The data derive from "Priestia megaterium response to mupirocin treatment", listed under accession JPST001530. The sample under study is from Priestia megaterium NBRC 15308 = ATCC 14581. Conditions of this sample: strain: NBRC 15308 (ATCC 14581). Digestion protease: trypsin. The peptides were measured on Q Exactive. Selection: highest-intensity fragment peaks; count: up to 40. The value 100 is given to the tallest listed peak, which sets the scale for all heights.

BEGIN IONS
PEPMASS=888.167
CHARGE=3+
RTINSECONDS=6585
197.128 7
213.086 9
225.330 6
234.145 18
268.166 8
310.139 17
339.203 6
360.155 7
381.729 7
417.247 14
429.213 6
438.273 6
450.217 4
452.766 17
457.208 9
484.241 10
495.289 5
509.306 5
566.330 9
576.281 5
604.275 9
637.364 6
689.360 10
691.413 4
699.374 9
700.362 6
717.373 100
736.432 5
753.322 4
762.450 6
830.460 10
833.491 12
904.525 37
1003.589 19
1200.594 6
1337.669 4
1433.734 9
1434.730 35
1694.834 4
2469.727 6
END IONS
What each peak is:
y2: 234.145
y4: 450.217
y7: 717.373
y8: 830.460
y13: 1433.734
b3: 268.166
b4: 339.203
b8: 691.413
b9: 762.450
b10: 833.491
b11: 904.525
b12: 1003.589
y7-H2O: 699.374
y7-NH3: 700.362
int PV: 197.128
int PD: 213.086
int PPD: 310.139
int PDF: 360.155
int PVVAA: 438.273
int PPDF: 457.208
int PGLTD: 484.241
int PVVAAA: 509.306
int PPDFF: 604.275
Rank 1: GPLAGPVVAAAVILPPDFFLPGLTDSK [strong, 90%]
Modified residues: none | Formula: C127H200N28O34 | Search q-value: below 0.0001 | Protein: Ribonuclease HII (rnhB, A0A0B6AYR0) | Measured neutral mass: 2661.479 Da | Residues the ladder does not order: G1-L3, G5-V8, P15-F19, P21-L23, T24-D25, S26-K27